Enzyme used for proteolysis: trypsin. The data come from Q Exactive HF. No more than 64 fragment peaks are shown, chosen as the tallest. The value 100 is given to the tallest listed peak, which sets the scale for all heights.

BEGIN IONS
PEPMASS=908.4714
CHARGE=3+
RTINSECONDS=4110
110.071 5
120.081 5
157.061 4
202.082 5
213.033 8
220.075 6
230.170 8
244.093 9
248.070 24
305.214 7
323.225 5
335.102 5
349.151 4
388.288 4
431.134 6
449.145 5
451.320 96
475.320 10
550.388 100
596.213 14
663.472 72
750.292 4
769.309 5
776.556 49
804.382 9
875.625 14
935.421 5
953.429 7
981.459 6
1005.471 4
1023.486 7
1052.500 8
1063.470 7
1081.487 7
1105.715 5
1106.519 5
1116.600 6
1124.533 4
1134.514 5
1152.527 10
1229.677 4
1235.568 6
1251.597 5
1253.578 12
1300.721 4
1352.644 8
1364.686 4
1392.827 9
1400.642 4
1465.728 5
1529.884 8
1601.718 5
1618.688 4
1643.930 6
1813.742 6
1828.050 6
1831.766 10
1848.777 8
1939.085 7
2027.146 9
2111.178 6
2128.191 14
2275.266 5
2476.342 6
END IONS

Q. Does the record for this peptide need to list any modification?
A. Yes; carbamidomethylation on C2 and a TMTpro tag on K22.

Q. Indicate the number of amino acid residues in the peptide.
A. The peptide has 22 residues.

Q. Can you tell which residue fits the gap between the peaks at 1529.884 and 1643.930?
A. Peak-to-peak difference 114.046; matches asparagine (N), residue mass 114.043.

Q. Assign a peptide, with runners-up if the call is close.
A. SC[+57.0215]SNFTAQALNHGTETEVLLVK[+304.2071] - 99%

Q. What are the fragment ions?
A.
immonium H	110.071
immonium F	120.081
int SN	202.082
a2	220.075
b2	248.070
intact tag	305.214
b3	335.102
int SNF	349.151
b4-18	431.134
b4	449.145
y1	451.320
y2	550.388
b5	596.213
y3	663.472
b7-18	750.292
y4	776.556
y5	875.625
y7	1105.715
y20-18^2	1229.677
y10	1392.827
y11	1529.884
b15	1618.688
y12	1643.930
y14	1828.050
b17-17	1831.766
b17	1848.777
y15-17	1939.085
y16	2027.146
y17-17	2111.178
y17	2128.191
y18	2275.266
y20	2476.342

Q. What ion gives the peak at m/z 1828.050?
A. It is y14 at m/z 1828.050: the last 14 residues (ALNHGTETEVLLVK), charge 1+.

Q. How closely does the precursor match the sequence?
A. Calculation gives m/z 908.4713, hence an error of +0.1 ppm.

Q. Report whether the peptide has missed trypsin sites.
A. No missed sites.

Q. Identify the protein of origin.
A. Tripartite motif-containing protein 2 (Trim2, D3ZQG6), residues 253 to 274.